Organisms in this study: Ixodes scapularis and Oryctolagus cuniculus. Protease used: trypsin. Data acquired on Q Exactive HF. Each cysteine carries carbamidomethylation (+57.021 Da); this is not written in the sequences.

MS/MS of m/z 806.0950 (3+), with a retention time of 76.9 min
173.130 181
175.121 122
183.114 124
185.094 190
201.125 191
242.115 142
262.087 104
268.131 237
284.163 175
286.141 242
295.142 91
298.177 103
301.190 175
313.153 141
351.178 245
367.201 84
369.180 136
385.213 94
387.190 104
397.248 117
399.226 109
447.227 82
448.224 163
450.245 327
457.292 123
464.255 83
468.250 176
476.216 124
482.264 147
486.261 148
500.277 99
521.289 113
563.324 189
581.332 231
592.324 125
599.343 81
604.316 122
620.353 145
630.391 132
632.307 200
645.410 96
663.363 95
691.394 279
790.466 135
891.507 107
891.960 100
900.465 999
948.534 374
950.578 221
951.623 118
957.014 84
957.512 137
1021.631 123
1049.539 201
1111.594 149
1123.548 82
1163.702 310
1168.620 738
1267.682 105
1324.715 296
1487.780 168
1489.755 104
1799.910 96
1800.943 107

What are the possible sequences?
VTTTTIPGSAYGVGYGTVAYRPGK
Confidence: 0.99
Other possibilities: none

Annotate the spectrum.
173.130 a2, 183.114 b2-H2O, 201.125 b2, 242.115 internal PGS, 284.163 b3-H2O, 301.190 y3, 313.153 internal PGSA, 385.213 b4-H2O, 457.292 y4, 476.216 internal PGSAY, 486.261 b5-H2O, 599.343 b6-H2O, 620.353 y5, 691.394 y6, 790.466 y7, 891.507 y8, 891.960 y18-NH3++, 900.465 y18++, 948.534 y9, 957.014 y19++, 957.512 y19++ isotope, 1049.539 b21-H2O++, 1111.594 y10, 1168.620 y11, 1267.682 y12, 1324.715 y13, 1487.780 y14, 1799.910 y18

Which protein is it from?
Uncharacterized protein (8025896, B7P7W2, Ixodes scapularis), residues 212 to 235.

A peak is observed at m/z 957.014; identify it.
The peak at m/z 957.014 is y19++: the last 19 residues (IPGSAYGVGYGTVAYRPGK), charge 2+.